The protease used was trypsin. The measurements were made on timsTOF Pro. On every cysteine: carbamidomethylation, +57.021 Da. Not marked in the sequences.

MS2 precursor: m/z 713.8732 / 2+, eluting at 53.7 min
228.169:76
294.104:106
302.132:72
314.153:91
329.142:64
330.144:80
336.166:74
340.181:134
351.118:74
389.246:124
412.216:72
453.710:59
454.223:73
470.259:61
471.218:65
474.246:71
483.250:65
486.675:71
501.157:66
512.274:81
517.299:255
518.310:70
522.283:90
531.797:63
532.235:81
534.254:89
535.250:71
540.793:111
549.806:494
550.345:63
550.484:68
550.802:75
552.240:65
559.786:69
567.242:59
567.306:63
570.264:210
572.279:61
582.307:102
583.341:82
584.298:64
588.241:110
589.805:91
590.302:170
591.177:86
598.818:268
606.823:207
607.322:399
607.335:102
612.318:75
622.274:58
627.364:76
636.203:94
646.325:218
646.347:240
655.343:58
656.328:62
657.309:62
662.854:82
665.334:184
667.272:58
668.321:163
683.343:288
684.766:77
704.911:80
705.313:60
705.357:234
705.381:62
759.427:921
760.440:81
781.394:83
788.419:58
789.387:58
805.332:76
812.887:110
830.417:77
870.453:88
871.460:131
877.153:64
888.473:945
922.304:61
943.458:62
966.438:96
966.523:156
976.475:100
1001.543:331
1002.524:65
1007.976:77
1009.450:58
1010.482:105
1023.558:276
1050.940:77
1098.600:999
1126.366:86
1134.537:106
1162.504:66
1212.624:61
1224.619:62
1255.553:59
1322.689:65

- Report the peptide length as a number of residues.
  Number of residues: 12.

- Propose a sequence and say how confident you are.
  DVNPLELEQTIR (confidence 99%)

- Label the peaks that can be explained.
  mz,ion
1098.600,y9
888.473,y7
759.427,y6
549.806,y9++
1001.543,y8
517.299,y4
646.347,y5
705.357,precursor-NH3++
606.823,y10++
668.321,b6
340.181,PLE internal
871.460,y7-NH3
389.246,y3
540.793,y9-H2O++
582.307,PLELE internal
870.453,y7-H2O
781.394,b7
454.223,NPLE internal
329.142,b3
1212.624,y10